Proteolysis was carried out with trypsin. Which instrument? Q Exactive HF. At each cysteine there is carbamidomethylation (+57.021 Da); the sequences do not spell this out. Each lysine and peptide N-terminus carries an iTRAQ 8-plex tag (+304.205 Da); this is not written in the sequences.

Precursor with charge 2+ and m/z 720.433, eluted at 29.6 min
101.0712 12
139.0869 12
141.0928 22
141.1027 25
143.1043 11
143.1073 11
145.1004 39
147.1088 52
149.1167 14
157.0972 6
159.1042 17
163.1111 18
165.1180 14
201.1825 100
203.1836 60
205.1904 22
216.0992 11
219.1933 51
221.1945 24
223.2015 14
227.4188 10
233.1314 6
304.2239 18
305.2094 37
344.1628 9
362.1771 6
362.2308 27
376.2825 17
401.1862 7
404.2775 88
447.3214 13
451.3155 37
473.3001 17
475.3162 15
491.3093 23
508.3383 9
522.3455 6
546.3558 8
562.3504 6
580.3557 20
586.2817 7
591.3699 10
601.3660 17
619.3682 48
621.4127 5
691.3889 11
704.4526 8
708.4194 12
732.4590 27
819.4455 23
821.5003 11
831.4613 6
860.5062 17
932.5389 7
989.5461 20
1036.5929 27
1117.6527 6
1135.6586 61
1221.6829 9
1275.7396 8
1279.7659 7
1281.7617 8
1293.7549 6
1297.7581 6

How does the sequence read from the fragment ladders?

Neutral precursor mass: 1438.851 Da, from m/z 720.433 at charge 2+.

y-ion ladder, read starting at the C-terminus, from H2O plus a proton (19.018):
y1 451.3155: +432.2977 = K(+304.21)
y2 580.3557: +129.0402 = E
y3 708.4194: +128.0637 = Q
y4 821.5003: +113.0809 = L/I
y6 1036.5929: +215.0926 = a gap, perhaps N + T, or Q + S
From the last y ion to the whole peptide (MH+): 403.27 = V with the terminal +304.21

b series, read from the N-terminus, beginning at a proton (1.007):
b1 404.2775: +403.2702 = V with the terminal +304.21
b2 491.3093: +87.0318 = S
b3 619.3682: +128.0589 = Q
b4 732.4590: +113.0908 = L/I
b5 860.5062: +128.0472 = Q
b6 989.5461: +129.0399 = E
Delta (MH+ - H2O - last b): 432.30 = K(+304.21)

The peptide matched here is VSQLQEK; its mass is calculated as 1438.861 Da. Caveat: nothing in these steps tells L from I.

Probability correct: 99%
Identified fragments:
- 101.0712: immonium Q
- 305.2094: intact tag
- 376.2825: a1
- 404.2775: b1
- 451.3155: y1
- 473.3001: b2-18
- 491.3093: b2
- 562.3504: y2-18
- 580.3557: y2
- 591.3699: a3
- 601.3660: b3-18
- 619.3682: b3
- 691.3889: y3-17
- 704.4526: a4
- 708.4194: y3
- 732.4590: b4
- 821.5003: y4
- 860.5062: b5
- 932.5389: y5-17
- 989.5461: b6
- 1036.5929: y6